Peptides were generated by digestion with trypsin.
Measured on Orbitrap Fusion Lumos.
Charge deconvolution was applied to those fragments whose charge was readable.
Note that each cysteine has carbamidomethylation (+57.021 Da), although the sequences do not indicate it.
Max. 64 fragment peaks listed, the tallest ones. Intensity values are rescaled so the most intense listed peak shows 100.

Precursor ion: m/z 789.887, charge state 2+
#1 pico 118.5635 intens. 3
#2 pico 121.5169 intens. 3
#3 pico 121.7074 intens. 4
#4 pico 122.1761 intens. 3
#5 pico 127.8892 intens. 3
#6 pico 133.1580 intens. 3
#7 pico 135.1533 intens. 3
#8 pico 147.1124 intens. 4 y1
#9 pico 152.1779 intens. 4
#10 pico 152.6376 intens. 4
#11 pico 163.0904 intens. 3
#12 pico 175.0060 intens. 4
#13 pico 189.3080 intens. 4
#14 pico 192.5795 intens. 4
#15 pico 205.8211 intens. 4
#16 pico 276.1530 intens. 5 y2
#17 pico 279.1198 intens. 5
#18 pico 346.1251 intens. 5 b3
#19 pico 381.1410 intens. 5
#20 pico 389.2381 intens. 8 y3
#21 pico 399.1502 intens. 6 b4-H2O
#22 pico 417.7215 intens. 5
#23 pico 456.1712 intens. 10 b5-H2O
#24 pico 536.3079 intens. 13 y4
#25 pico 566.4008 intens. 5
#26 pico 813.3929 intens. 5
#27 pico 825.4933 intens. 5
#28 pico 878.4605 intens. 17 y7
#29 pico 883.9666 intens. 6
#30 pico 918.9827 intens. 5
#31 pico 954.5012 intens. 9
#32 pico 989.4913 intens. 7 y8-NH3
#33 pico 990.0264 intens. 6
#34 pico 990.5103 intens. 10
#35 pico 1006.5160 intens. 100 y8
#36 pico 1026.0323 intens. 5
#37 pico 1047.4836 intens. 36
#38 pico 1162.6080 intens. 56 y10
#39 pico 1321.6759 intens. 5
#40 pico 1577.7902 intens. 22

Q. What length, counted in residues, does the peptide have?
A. The peptide is 14 residues long.

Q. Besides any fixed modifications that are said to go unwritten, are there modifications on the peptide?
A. No modifications to list.

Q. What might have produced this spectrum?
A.
1. EESAGVQDNLFLEK (99%)

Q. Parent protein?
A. Nuclear factor NF-kappa-B p105 subunit (NFKB1, P19838), residues 491 to 504.

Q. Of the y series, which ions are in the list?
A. y1, y2, y3, y4, y7, y8 and y10.

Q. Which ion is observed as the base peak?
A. m/z 1006.5160: y8, the last 8 residues (QDNLFLEK), charge 1+.